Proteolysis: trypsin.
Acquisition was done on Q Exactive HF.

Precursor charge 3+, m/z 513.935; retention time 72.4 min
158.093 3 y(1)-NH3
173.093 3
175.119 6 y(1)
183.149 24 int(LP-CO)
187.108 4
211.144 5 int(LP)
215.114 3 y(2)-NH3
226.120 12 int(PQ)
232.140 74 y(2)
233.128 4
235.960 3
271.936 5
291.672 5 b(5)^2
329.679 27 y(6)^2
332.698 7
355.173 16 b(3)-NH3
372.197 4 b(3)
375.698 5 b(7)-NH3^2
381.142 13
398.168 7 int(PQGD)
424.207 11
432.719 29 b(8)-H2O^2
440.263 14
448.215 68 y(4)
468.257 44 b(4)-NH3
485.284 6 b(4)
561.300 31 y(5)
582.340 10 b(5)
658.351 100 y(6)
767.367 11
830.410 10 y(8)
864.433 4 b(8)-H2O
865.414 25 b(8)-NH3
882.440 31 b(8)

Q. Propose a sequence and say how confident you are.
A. QSRLPQGDPITDGR
Reliability: very high